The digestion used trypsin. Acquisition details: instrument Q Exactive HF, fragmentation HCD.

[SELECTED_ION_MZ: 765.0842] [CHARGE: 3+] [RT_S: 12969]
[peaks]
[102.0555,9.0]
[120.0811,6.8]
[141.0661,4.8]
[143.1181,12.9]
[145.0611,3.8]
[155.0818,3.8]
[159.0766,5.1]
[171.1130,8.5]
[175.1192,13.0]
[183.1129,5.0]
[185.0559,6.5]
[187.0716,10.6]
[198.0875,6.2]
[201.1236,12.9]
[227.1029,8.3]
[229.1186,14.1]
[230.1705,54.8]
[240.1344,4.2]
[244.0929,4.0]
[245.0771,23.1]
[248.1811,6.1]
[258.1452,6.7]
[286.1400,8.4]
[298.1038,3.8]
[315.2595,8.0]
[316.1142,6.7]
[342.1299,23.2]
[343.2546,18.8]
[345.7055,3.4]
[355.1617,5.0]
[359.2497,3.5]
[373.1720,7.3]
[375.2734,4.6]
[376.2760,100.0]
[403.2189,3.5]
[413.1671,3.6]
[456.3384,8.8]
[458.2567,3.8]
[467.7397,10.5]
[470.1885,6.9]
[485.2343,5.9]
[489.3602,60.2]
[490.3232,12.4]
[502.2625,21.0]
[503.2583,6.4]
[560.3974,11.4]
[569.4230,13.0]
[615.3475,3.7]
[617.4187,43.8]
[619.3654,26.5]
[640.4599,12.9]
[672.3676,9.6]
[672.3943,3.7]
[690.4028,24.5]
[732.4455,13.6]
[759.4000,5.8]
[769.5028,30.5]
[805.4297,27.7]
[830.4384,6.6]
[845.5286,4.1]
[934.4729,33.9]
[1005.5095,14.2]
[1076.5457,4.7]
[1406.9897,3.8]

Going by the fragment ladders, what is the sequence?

With m/z 765.0842 and charge 3+, the precursor has a neutral mass of 2292.231 Da.

Here is the y series, read from the C-terminus and starting from water plus a proton (19.018):
y1 376.2760: +357.2582 = K(+229.16)
y2 489.3602: +113.0842 = L/I
y3 560.3974: +71.0372 = A
y4 617.4187: +57.0213 = G
y5 732.4455: +115.0268 = D
y6 845.5286: +113.0831 = L/I
Delta (MH+ - last y): 1447.71 = an unresolved gap

From the N-terminus, the b series, with one proton (1.007) as its origin:
b1 343.2546: +342.2473 = L/I with the terminal +229.16
b2 490.3232: +147.0686 = F
b3 619.3654: +129.0422 = E
b4 690.4028: +71.0374 = A
b5 805.4297: +115.0269 = D
b6 934.4729: +129.0432 = E
b7 1005.5095: +71.0366 = A
b8 1076.5457: +71.0362 = A

Joining the ladders at b 1076.5457 and y 845.5286: 372.17 = a gap consistent with W + W

These singly charged ions give only part of the sequence: (tmt)-LFEADEAA(372.17 Da)LDGALK(tmt). Any L could be I.

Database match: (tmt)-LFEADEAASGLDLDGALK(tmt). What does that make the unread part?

- SGLD: calculated 372.164, observed 372.17
Peptide mass: 2292.225 Da (calculated).

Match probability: 99%
What each peak is: 102.0555 [immonium E], 120.0811 [immonium F], 141.0661 [AS-H2O internal], 143.1181 [GL-CO internal], 145.0611 [SG internal], 159.0766 [AS internal], 171.1130 [GL internal], 187.0716 [AD internal], 201.1236 [LD-CO internal], 229.1186 [LD internal], 230.1705 [tag ion], 240.1344 [SGL-H2O internal], 244.0929 [DGA internal], 245.0771 [DE internal], 258.1452 [SGL internal], 286.1400 [GLD internal], 298.1038 [EAD-H2O internal], 315.2595 [a_1], 316.1142 [EAD internal], 343.2546 [b_1], 359.2497 [y_1-NH3], 373.1720 [SGLD internal], 376.2760 [y_1], 489.3602 [y_2], 490.3232 [b_2], 560.3974 [y_3], 617.4187 [y_4], 619.3654 [b_3], 672.3943 [b_4-H2O], 690.4028 [b_4], 732.4455 [y_5], 759.4000 [parent-NH3^3], 805.4297 [b_5], 845.5286 [y_6], 934.4729 [b_6], 1005.5095 [b_7], 1076.5457 [b_8]